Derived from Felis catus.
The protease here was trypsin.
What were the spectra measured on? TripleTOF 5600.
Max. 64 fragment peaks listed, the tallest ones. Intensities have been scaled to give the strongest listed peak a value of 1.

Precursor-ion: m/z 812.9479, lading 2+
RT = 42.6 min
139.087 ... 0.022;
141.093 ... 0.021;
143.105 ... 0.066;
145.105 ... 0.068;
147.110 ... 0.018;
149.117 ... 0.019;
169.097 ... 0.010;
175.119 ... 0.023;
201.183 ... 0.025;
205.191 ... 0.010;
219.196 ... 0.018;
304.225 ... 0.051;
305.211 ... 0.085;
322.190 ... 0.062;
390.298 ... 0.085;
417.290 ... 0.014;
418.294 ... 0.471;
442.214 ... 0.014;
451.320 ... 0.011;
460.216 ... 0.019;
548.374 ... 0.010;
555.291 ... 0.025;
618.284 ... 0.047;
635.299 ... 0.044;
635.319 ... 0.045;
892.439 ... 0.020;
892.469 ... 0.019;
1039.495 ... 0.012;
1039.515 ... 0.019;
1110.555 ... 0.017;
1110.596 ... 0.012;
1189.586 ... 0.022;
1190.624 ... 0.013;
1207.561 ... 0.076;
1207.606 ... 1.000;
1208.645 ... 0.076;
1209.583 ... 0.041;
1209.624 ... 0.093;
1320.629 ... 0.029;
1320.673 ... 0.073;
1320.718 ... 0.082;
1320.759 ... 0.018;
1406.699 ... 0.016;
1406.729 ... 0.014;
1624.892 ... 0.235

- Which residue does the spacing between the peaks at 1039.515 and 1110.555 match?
  The gap amounts to 71.040; the matching residue is alanine (A) at residue mass 71.037.

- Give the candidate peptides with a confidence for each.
  1. (+304.21)-IPAFGSIPSEFR, 0.99

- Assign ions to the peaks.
    169.097 internal-PA
  175.119 y1
  305.211 whole tag
  322.190 y2
  390.298 a1
  418.294 b1
  460.216 internal-PAFGS
  618.284 y5-NH3
  635.319 y5
  892.439 y8
  1039.515 y9
  1110.555 y10
  1189.586 y11-H2O
  1207.606 y11
  1624.892 prec